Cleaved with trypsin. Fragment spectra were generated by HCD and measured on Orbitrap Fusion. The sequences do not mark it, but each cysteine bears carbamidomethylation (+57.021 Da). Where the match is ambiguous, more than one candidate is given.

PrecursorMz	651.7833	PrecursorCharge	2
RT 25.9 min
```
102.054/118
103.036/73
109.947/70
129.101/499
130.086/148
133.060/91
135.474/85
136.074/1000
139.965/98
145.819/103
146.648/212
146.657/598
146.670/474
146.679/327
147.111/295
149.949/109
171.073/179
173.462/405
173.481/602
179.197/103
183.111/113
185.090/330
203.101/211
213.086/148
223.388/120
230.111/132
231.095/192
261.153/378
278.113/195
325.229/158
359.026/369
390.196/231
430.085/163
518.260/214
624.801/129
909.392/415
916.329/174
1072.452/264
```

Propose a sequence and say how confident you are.
ETYNNYQENK
Chance of being right: 99%

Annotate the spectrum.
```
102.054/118 a1
103.036/73 n/a
109.947/70 n/a
129.101/499 y1-H2O
130.086/148 y1-NH3
133.060/91 n/a
135.474/85 n/a
136.074/1000 imm Y
139.965/98 n/a
145.819/103 n/a
146.648/212 n/a
146.657/598 n/a
146.670/474 n/a
146.679/327 n/a
147.111/295 y1
149.949/109 n/a
171.073/179 n/a
173.462/405 n/a
173.481/602 n/a
179.197/103 n/a
183.111/113 n/a
185.090/330 n/a
203.101/211 a2
213.086/148 b2-H2O
223.388/120 n/a
230.111/132 n/a
231.095/192 b2
261.153/378 y2
278.113/195 n/a
325.229/158 n/a
359.026/369 n/a
390.196/231 y3
430.085/163 n/a
518.260/214 y4
624.801/129 n/a
909.392/415 y7
916.329/174 n/a
1072.452/264 y8
```